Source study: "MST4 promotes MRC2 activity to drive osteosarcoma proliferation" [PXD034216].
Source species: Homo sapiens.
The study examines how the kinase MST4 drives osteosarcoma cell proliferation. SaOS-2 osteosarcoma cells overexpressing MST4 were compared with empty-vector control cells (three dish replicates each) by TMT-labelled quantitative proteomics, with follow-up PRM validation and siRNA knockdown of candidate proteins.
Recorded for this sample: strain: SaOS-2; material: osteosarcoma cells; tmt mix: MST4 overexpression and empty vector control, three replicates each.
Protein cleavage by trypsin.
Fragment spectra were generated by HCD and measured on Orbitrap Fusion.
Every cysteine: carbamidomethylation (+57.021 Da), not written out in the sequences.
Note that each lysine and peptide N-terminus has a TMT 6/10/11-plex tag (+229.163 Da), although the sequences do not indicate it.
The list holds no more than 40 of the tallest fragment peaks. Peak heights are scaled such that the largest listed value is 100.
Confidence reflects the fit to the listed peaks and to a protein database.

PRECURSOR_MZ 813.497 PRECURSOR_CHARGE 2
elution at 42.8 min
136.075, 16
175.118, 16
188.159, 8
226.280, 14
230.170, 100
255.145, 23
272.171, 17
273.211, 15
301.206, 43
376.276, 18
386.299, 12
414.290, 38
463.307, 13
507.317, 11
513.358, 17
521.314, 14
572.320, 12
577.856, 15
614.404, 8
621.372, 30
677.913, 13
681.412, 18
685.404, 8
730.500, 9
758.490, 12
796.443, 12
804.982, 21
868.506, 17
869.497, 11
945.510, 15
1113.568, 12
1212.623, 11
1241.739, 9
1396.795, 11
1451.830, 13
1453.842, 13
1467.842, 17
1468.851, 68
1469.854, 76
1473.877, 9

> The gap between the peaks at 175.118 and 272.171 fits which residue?
Taking the difference yields 97.053, in agreement with proline (P), residue mass 97.053.

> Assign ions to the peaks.
  175.118 y1
  230.170 cleaved tag
  255.145 y2-NH3
  272.171 y2
  521.314 b5 2+
  577.856 b6 2+
  621.372 b7 2+
  677.913 b8 2+
  730.500 a3
  758.490 b3
  804.982 parent-NH3 2+
  868.506 y7
  1241.739 b7

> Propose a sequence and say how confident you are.
#1 GNKPWISLPR - confident